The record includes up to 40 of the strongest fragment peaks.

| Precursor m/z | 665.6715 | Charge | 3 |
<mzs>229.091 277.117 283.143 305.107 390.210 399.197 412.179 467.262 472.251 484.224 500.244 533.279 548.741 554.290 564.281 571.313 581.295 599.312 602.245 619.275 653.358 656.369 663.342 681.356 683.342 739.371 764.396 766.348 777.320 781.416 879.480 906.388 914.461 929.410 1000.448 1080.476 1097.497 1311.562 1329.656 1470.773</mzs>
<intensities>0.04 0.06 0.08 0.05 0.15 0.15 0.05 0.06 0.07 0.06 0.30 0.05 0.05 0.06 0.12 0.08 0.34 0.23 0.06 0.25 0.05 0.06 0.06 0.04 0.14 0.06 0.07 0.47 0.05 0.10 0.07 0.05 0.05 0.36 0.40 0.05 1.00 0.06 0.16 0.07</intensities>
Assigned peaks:
  229.09 internal-NN
  390.21 y3
  399.20 internal-VNNA
  412.18 b4-NH3
  472.25 a5
  500.24 b5
  581.30 b6-H2O
  599.31 b6
  602.25 y5-NH3
  619.28 y5
  681.36 b7-NH3
  739.37 y13-H2O 2+
  766.35 y6
  781.42 b8-H2O
  929.41 y7
  1000.45 y8
  1080.48 y9-NH3
  1097.50 y9
Interpretation: TVNNAVVTVPAYFNDSQR [good]
Formula: C87H135N25O29
Monoisotopic mass: 1993.9858 Da
Cleavages seen: 8 of 17

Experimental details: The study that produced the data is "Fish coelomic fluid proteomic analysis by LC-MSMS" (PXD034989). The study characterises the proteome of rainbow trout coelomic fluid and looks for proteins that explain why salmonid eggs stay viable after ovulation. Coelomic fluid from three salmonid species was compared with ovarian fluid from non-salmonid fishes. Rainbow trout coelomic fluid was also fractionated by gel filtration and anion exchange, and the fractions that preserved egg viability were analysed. Proteolytic enzyme: trypsin. The spectra were recorded on timsTOF Pro.